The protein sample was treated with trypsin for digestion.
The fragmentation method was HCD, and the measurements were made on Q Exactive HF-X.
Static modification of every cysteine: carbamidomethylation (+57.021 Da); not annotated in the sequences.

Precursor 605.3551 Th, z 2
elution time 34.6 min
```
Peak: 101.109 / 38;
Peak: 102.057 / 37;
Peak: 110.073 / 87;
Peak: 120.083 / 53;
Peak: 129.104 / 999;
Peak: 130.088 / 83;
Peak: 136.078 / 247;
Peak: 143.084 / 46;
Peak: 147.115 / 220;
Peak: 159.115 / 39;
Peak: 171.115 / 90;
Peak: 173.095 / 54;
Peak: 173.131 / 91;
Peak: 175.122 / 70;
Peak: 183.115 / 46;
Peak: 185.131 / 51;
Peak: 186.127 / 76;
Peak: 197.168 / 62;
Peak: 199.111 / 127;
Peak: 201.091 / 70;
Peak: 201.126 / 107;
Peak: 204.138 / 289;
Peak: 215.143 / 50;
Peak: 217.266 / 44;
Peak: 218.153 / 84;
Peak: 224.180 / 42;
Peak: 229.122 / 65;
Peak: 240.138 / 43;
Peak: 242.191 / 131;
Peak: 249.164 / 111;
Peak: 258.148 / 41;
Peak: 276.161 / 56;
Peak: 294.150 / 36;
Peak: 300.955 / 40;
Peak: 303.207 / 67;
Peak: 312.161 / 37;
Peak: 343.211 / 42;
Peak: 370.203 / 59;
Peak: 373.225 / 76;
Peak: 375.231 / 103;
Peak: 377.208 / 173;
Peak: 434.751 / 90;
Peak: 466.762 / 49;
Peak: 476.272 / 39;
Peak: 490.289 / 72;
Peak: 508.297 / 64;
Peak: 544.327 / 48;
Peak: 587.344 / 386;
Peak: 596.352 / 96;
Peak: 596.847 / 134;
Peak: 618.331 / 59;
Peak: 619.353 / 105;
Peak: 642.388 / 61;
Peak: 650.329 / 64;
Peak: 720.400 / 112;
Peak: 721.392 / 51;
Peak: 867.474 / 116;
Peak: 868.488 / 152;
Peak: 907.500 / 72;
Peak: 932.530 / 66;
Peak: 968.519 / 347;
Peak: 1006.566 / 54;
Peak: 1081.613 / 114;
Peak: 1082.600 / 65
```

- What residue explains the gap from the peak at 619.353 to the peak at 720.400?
  The gap amounts to 101.047; the matching residue is threonine (T) at residue mass 101.048.

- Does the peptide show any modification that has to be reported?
  No, none.

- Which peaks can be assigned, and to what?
  147.115 is y1, 204.138 is y2, 303.207 is y3, 619.353 is y7, 720.400 is y8, 867.474 is y9, 968.519 is y10, 1081.613 is y11, 242.191 is b2, 907.500 is b9, 1006.566 is b10, 129.104 is y1-18, 130.088 is y1-17, 186.127 is y2-18, 224.180 is b2-18, 101.109 is a1, 596.352 is precursor-18^2+, 596.847 is precursor-17^2+, 120.083 is F immonium

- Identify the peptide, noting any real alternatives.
  KLTFTGSTAVGK
Probability: 0.99

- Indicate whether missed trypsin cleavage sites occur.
  1 left uncut: after K1.

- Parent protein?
  Glutarate-semialdehyde dehydrogenase DavD (Ortholog succinate-semialdehyde dehydrogenase, gene gabD) (davD, A0A2X0R7P5, Brochothrix thermosphacta), residues 231 to 242 (other genes whose proteins hold it: 1).